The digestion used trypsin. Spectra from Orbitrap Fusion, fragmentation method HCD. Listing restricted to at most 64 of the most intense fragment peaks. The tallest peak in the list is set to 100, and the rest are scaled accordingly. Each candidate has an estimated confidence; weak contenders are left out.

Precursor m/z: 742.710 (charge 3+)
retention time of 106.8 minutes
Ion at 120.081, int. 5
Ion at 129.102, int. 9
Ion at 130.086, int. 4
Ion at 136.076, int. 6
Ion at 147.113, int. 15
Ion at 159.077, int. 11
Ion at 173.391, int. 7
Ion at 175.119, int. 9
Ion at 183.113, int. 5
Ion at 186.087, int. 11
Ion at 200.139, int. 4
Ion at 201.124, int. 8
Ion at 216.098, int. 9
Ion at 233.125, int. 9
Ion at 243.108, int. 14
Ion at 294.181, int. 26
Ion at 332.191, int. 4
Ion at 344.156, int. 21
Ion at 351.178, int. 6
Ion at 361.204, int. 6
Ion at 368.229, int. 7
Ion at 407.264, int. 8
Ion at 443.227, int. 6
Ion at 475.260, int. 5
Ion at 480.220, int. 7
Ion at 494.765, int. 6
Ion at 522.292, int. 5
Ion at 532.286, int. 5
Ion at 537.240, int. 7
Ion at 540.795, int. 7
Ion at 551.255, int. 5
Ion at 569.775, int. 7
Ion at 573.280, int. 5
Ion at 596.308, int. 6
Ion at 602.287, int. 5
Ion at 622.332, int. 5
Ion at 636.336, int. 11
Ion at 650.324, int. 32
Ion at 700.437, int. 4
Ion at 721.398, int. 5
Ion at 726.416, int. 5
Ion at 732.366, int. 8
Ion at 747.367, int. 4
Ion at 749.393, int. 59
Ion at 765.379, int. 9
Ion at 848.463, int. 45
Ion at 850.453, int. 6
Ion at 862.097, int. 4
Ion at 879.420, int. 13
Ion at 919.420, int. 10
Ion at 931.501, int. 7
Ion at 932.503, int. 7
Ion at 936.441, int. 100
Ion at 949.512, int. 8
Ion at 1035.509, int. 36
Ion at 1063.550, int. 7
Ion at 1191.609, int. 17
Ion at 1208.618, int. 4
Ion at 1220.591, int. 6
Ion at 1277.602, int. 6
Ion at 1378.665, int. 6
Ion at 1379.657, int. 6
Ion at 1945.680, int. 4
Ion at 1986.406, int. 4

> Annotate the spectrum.
120.081  immonium F
129.102  y1-H2O
130.086  y1-NH3
147.113  y1
159.077  internal-TG
183.113  internal-VT-H2O
186.087  internal-GQ
201.124  internal-VT
216.098  internal-TGG
243.108  internal-GGQ
294.181  y2
344.156  internal-TGGQ
351.178  b3
407.264  y3
475.260  b9^2+
480.220  b4
494.765  b10-H2O^2+
522.292  y4
532.286  b11^2+
537.240  b5
573.280  y10-H2O^2+
596.308  b12^2+
602.287  y11-NH3^2+
622.332  a6
636.336  y5
650.324  b6
721.398  a7
732.366  b7-NH3
747.367  y6-H2O
749.393  b7
765.379  y6
848.463  b8
879.420  y7
919.420  y8-NH3
931.501  b9-H2O
932.503  b9-H2O 13C
936.441  y8
949.512  b9
1035.509  y9
1063.550  b11
1191.609  b12
1220.591  y11
1277.602  y12
1378.665  y13
1379.657  y13 13C

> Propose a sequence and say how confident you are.
- VNHEGLVVTGGQVGNENDIFK (confidence 0.99)

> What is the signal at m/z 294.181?
m/z 294.181: y2, the last 2 residues (FK), charge 1+.